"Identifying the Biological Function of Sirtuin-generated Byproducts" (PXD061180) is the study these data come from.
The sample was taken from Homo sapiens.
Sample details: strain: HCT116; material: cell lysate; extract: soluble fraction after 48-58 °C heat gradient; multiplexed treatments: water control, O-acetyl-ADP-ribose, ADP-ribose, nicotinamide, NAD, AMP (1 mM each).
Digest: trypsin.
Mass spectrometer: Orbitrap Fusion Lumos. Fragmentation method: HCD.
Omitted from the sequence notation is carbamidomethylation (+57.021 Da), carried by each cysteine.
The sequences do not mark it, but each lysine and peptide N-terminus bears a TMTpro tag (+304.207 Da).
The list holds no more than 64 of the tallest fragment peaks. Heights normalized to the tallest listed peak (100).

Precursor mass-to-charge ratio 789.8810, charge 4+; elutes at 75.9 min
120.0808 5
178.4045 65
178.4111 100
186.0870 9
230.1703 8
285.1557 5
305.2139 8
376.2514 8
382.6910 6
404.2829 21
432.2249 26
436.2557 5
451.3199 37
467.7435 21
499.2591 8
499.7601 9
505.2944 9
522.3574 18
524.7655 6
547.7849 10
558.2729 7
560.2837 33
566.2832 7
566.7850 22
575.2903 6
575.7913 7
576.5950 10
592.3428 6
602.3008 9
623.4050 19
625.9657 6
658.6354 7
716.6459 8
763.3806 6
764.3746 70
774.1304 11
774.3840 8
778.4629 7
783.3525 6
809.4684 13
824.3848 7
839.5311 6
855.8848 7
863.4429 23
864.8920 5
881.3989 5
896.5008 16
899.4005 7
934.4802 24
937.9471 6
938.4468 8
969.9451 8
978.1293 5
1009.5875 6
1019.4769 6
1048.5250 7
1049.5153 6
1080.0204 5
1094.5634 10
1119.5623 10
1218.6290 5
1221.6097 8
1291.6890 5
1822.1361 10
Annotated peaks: 285.1557 -> int VAN, 305.2139 -> whole tag, 376.2514 -> b1, 451.3199 -> y1, 505.2944 -> b2, 522.3574 -> y2, 623.4050 -> y3, 764.3746 -> b5, 783.3525 -> y11-NH3++, 809.4684 -> y5, 855.8848 -> y13++, 863.4429 -> b6, 896.5008 -> y6, 934.4802 -> b7, 937.9471 -> y15-CH4SO++, 938.4468 -> y15-CH4SO++ iso1, 969.9451 -> y15++, 1009.5875 -> y7, 1019.4769 -> y16++, 1048.5250 -> b8, 1119.5623 -> b9, 1218.6290 -> b10
First choice: AEGSDVANAVLDGADCIM(+15.99)LSGETAK and a calcium ion in place of two protons (+37.947 Da), position not fixed by the fragments (confidence 0.90)
Protein: Pyruvate kinase PKM (PKM, P14618) | Protein positions: 343-367 | Species: Homo sapiens | Observed mass: 3155.495 Da